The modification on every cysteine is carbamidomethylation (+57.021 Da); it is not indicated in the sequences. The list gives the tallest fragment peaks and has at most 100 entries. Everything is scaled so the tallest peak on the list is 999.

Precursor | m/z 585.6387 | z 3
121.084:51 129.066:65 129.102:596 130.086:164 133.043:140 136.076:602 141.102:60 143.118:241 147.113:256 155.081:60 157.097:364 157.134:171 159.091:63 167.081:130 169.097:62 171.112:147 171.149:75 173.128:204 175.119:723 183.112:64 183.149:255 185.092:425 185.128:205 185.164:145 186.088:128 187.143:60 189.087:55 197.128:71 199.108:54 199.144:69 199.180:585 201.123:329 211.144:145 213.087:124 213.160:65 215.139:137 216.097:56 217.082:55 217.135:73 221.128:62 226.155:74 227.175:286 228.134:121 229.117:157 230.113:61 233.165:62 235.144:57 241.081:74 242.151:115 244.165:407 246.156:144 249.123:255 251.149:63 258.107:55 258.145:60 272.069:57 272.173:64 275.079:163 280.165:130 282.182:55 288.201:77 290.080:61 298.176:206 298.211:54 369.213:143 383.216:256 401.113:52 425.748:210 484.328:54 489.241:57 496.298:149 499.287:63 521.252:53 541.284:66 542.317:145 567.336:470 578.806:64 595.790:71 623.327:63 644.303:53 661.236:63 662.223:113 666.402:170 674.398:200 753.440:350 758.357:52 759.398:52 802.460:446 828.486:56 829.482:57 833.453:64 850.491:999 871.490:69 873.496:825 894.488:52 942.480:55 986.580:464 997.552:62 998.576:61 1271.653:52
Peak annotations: 175.119 -> y1+, 246.156 -> y2+, 383.216 -> y3+, 496.298 -> y4+, 567.336 -> y5+, 666.402 -> y6+, 753.440 -> y7+, 850.491 -> y8+, 425.748 -> y8++, 997.552 -> y9+, 499.287 -> y9++, 1271.653 -> y11+, 227.175 -> b2+, 644.303 -> b5+, 758.357 -> b6+, 833.453 -> y8-NH3+, 199.180 -> a2+, 258.145 -> int SVA, 133.043 -> imm(C(cam))
Proposed sequence: LLQECNFPSVAIHAR, confident
Calculated monoisotopic mass: 1753.8934 Da
Precursor mass error: +0.5 ppm

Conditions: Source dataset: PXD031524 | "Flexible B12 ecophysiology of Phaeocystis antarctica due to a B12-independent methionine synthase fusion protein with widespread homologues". The sample derives from Phaeocystis antarctica. Digest: trypsin. Run on Q Exactive.